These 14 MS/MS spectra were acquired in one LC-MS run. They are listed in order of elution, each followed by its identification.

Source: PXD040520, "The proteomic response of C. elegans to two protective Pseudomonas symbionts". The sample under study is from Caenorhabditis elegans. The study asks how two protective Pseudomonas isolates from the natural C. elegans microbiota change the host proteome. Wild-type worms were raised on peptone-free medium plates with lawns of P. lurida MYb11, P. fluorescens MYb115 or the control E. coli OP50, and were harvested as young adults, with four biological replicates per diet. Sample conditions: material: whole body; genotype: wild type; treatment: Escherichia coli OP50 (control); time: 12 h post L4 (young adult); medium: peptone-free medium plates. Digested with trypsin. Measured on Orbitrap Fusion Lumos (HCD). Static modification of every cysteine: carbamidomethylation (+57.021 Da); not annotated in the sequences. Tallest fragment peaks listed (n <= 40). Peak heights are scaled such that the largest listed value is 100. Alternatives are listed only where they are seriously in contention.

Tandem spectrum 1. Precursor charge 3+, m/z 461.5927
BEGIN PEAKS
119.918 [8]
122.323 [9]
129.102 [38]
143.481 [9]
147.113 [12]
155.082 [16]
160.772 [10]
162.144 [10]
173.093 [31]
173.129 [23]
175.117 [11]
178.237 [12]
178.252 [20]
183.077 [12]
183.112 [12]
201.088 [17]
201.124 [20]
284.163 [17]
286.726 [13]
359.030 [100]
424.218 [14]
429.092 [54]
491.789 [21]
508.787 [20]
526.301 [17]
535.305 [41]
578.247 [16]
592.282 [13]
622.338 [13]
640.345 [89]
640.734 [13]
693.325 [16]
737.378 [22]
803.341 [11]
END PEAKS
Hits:
#1 EALSTLKPHTSAK (prob. 0.90)
Error: -0.2 ppm
Peak assignments: 129.10: y1-H2O; 147.11: y1; 173.09: a2; 183.08: b2-H2O; 201.09: b2; 201.12: y2-NH3; 491.79: y9^2; 526.30: y10-H2O^2; 535.31: y10^2; 622.34: y6-H2O; 640.35: y6

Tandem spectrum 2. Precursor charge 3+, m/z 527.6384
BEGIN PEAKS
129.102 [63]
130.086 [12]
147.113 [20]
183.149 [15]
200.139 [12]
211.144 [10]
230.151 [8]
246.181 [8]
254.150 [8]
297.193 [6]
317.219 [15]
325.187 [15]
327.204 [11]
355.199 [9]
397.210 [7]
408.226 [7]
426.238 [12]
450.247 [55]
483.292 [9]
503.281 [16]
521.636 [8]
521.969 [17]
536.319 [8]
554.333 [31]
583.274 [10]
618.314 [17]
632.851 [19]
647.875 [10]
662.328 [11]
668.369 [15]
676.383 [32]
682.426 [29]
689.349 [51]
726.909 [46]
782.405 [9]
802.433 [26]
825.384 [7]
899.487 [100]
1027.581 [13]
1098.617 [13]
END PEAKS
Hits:
#1 KTGPVAKPLADADAVK (prob. 0.99)
Error: +0.0 ppm
Peak assignments: 129.10: y1-H2O; 130.09: y1-NH3; 147.11: y1; 183.15: PL-CO internal; 200.14: AK internal; 211.14: PL internal; 230.15: b2; 246.18: y2; 254.15: GPV internal; 297.19: AKP internal; 317.22: y3; 325.19: GPVA internal; 355.20: TGPV internal; 397.21: PLAD internal; 450.25: y9^2; 483.29: b5; 503.28: y5; 521.64: precursor-H2O^3; 521.97: precursor-NH3^3; 536.32: b6-H2O; 554.33: b6; 583.27: PLADAD internal; 618.31: y6; 632.85: b13^2; 647.88: y13^2; 668.37: b14^2; 676.38: y14^2; 682.43: b7; 689.35: y7; 726.91: y15^2; 802.43: y8; 899.49: y9; 1027.58: y10; 1098.62: y11

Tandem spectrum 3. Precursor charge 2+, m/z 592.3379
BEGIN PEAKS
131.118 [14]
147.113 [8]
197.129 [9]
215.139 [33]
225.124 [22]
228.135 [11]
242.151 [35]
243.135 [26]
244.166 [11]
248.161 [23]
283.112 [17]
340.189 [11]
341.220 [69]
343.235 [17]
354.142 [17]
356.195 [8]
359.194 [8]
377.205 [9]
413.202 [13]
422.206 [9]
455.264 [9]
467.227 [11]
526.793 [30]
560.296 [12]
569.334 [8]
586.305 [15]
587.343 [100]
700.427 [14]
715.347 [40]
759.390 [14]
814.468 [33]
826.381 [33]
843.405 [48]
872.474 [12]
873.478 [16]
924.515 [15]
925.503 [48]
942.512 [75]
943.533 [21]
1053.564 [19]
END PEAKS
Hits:
#1 IQQNLPLETK (prob. 0.99)
Error: +0.3 ppm
Peak assignments: 147.11: y1; 225.12: b2-NH3; 228.14: NL internal; 242.15: b2; 248.16: y2; 340.19: PLE internal; 356.20: QNL internal; 359.19: y3-H2O; 377.21: y3; 467.23: b4-NH3; 526.79: y9-H2O^2; 569.33: y5-H2O; 587.34: y5; 700.43: y6; 814.47: y7; 924.52: y8-H2O; 925.50: y8-NH3; 1053.56: y9-NH3
Likely interfering peptide: ELVQEMNPPK/2 at m/z 592.80, with 243.14: b2; 244.17: y2; 341.22: y3; 455.26: y4; 586.31: y5; 715.35: y6; 843.41: y7

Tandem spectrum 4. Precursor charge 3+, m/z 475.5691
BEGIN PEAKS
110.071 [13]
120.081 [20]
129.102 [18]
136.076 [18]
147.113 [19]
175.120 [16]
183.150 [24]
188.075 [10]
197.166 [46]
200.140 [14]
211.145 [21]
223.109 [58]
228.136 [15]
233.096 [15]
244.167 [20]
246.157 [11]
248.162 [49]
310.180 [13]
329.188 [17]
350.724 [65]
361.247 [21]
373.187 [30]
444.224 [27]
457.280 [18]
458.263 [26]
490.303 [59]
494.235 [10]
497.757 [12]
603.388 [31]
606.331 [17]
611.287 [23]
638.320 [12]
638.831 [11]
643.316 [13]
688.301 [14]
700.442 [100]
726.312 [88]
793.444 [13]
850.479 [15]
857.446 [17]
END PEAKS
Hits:
#1 MEGIHTLSVM[Oxidation]YK (prob. 0.90)
Error: +1.1 ppm
Peak assignments: 110.07: immonium H; 129.10: y1-H2O; 136.08: immonium Y; 147.11: y1; 233.10: a2; 310.18: y2; 497.76: y8^2; 638.32: y11-H2O^2; 643.32: y5; 793.44: y7-CH4SO; 857.45: y7

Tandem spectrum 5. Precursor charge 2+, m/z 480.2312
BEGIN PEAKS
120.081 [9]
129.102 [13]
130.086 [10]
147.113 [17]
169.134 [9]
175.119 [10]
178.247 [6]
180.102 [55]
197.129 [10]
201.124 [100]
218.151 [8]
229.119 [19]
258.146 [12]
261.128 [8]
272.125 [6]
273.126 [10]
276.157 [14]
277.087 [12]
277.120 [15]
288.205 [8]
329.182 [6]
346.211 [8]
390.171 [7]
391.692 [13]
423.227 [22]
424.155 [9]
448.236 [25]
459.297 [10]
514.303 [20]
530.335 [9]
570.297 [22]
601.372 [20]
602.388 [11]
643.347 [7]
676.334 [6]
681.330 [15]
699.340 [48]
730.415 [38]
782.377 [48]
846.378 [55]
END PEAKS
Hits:
#1 IM[Oxidation]EFFEK (prob. 0.99)
Error: +0.9 ppm
Peak assignments: 120.08: immonium F; 129.10: y1-H2O; 130.09: y1-NH3; 147.11: y1; 197.13: b2-CH4SO; 258.15: y2-H2O; 261.13: b2; 276.16: y2; 390.17: b3; 423.23: y3; 424.16: M[Oxidation]EF internal; 448.24: precursor-CH4SO^2; 570.30: y4; 681.33: y5-H2O; 699.34: y5; 782.38: y6-CH4SO; 846.38: y6

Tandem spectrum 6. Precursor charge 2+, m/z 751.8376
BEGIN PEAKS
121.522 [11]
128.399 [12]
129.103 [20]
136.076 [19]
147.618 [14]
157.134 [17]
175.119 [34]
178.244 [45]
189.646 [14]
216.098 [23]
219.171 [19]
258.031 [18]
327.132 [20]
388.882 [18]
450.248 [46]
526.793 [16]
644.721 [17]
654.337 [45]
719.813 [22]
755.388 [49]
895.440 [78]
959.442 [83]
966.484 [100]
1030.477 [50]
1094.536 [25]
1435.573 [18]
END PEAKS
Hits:
#1 EGASQAGM[Oxidation]TGFGAFR (prob. 0.90)
Error: -0.9 ppm
Peak assignments: 175.12: y1; 216.10: GAS internal; 327.13: b4-H2O; 450.25: y4; 654.34: y6; 755.39: y7; 895.44: y9-CH4SO; 959.44: y9; 966.48: y10-CH4SO; 1030.48: y10; 1094.54: y11-CH4SO

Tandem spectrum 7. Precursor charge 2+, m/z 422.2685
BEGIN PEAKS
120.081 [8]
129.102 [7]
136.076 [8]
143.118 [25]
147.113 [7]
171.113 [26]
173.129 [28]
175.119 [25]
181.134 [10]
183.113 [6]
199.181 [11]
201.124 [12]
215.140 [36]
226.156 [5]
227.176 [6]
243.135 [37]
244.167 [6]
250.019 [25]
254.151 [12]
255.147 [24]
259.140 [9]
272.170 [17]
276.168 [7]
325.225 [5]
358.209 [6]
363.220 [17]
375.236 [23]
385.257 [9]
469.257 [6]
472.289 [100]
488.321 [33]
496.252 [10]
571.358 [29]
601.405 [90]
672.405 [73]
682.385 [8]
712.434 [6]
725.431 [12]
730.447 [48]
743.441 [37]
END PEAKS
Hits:
#1 IELIVTR (prob. 0.99)
Error: -0.1 ppm
Peak assignments: 175.12: y1; 215.14: a2; 243.14: b2; 259.14: y2-NH3; 276.17: y2; 358.21: y3-NH3; 375.24: y3; 488.32: y4; 601.41: y5; 712.43: y6-H2O; 730.45: y6
Likely interfering peptide: VATVSLPR/2 at m/z 421.76, with 171.11: b2; 385.26: y3; 472.29: y4; 571.36: y5; 672.41: y6; 743.44: y7

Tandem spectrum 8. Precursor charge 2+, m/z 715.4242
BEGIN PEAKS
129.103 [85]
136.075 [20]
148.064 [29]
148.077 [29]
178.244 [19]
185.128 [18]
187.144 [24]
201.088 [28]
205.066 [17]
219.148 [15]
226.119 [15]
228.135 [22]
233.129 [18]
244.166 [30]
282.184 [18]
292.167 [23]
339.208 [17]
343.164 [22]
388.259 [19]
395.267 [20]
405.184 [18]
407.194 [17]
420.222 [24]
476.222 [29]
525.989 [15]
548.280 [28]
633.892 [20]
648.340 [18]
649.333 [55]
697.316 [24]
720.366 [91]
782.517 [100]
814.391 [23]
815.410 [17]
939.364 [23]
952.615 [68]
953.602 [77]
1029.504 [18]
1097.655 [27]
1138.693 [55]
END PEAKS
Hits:
#1 YKDAGIPAIILAGK (prob. 0.90)
Error: -0.1 ppm
Peak assignments: 129.10: y1-H2O; 136.08: immonium Y; 282.18: IPA internal; 292.17: b2; 388.26: y4; 395.27: IPAI internal; 407.19: b3; 633.89: y13^2; 648.34: b6; 782.52: y8; 952.62: y10; 1138.69: y12

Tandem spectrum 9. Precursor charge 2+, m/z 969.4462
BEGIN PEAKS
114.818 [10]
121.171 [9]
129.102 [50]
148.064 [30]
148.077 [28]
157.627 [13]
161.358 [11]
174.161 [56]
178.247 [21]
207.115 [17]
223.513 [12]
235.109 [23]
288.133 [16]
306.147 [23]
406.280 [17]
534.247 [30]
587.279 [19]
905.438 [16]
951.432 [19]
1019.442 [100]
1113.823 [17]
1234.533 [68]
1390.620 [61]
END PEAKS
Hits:
#1 SFAELGVSQPLCDACQR (prob. 0.90)
Error: +0.4 ppm
Peak assignments: 207.12: a2; 235.11: b2; 288.13: b3-H2O; 306.15: b3; 534.25: y4; 587.28: b6-H2O; 1019.44: y8; 1234.53: y10; 1390.62: y12

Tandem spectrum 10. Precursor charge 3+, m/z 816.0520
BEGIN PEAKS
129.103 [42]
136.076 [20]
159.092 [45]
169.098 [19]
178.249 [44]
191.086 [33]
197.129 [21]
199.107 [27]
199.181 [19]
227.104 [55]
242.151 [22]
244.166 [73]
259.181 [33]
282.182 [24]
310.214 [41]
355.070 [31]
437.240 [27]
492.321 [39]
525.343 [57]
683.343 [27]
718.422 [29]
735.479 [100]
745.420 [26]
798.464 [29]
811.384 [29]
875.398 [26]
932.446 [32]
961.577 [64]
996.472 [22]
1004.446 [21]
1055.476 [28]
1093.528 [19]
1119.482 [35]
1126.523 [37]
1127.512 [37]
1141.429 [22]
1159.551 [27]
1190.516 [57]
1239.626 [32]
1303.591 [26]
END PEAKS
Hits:
#1 SMFEDCNKEWSAPEPLPAIPK (prob. 0.90)
Error: -0.1 ppm
Peak assignments: 129.10: y1-H2O; 159.09: immonium W; 191.09: a2; 244.17: y2; 282.18: LPA internal; 437.24: PEPL internal; 492.32: PLPAI internal; 525.34: y5; 735.48: y7; 961.58: y9; 1141.43: b9

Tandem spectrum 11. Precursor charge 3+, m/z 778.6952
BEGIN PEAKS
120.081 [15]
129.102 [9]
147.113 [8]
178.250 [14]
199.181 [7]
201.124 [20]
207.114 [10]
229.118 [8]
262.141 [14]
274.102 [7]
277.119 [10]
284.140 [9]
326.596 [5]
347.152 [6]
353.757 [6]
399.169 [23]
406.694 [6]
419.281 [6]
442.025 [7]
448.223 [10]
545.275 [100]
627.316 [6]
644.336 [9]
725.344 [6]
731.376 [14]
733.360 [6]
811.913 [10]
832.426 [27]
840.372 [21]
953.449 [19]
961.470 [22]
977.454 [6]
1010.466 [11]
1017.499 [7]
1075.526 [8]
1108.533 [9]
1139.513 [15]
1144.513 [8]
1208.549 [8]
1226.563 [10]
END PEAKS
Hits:
#1 DLGM[Oxidation]NHGVLGESFETSVPWDK (prob. 0.99)
Error: +0.2 ppm
Peak assignments: 120.08: immonium F; 129.10: y1-H2O; 147.11: y1; 201.12: a2; 229.12: b2; 262.14: y2; 274.10: GES internal; 277.12: FE internal; 284.14: PW internal; 399.17: PWD internal; 448.22: y3; 545.28: y4; 627.32: y5-NH3; 644.34: y5; 731.38: y6; 832.43: y7; 840.37: b8; 953.45: b9; 961.47: y8; 1010.47: b10; 1075.53: b11-CH4SO; 1108.53: y9; 1139.51: b11; 1208.55: b12-H2O; 1226.56: b12

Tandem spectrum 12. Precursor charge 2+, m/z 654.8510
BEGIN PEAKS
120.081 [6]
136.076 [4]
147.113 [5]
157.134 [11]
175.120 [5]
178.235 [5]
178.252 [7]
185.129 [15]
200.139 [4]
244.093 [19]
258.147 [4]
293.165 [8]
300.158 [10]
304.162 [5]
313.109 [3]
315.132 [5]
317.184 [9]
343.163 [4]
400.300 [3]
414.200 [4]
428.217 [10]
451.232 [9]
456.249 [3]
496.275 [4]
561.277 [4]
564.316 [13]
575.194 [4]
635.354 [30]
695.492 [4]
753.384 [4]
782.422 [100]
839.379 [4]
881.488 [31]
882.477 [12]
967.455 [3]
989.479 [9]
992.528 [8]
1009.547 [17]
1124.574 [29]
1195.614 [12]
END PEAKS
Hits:
#1 LADQVFALFER (prob. 0.99)
Error: +0.0 ppm
Peak assignments: 120.08: immonium F; 157.13: a2; 175.12: y1; 185.13: b2; 244.09: DQ internal; 300.16: b3; 304.16: y2; 315.13: ADQ internal; 343.16: DQV internal; 414.20: ADQV internal; 428.22: b4; 451.23: y3; 496.28: y8-H2O^2; 564.32: y4; 635.35: y5; 782.42: y6; 881.49: y7; 992.53: y8-NH3; 1009.55: y8; 1124.57: y9; 1195.61: y10

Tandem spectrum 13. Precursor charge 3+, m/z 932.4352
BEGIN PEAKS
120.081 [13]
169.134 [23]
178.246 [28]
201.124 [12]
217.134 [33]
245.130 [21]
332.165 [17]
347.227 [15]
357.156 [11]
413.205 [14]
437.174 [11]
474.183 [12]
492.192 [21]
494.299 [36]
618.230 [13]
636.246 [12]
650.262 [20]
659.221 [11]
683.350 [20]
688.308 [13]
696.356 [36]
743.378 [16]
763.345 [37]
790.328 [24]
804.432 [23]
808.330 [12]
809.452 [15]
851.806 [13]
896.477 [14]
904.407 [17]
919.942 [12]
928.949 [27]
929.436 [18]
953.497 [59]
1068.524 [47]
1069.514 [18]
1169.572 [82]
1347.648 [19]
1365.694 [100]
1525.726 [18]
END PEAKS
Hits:
#1 ACTYATISAPFSCPVTDGSLSDFSIK (prob. 0.90)
Error: +0.3 ppm
Peak assignments: 120.08: immonium F; 201.12: IS internal; 217.13: PF-CO internal; 245.13: PF internal; 347.23: y3; 413.21: PVTD internal; 492.19: PFSC internal; 494.30: y4; 650.26: b6-H2O; 683.35: y13^2; 696.36: y6; 763.35: b7-H2O; 896.48: y8; 919.94: y17-H2O^2; 928.95: y17^2; 953.50: y9; 1068.52: y10; 1169.57: y11; 1365.69: y13; 1525.73: y14

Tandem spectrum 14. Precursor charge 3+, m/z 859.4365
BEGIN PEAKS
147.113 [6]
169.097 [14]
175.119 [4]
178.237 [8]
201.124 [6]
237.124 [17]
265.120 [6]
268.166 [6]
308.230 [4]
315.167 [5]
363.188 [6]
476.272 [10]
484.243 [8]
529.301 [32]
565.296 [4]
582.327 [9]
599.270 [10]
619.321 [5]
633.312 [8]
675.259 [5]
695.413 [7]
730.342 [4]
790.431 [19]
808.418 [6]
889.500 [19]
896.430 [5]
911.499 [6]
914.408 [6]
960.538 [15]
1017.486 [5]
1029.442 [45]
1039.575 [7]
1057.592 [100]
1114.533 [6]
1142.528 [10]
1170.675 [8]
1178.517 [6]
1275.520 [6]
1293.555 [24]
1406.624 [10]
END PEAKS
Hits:
#1 TYPSGLEDSLDDIIPAVSNILTDK (prob. 0.99)
Error: -1.1 ppm
Peak assignments: 147.11: y1; 169.10: PA internal; 201.12: SL internal; 237.12: a2; 265.12: b2; 268.17: PAV internal; 315.17: SNI internal; 363.19: y3; 476.27: y4; 484.24: PSGLE internal; 529.30: y10^2; 582.33: PAVSNI internal; 599.27: PSGLED internal; 730.34: b7-H2O; 790.43: y7; 889.50: y8; 960.54: y9; 1039.58: y10-H2O; 1057.59: y10; 1170.68: y11; 1178.52: b11; 1293.56: b12; 1406.62: b13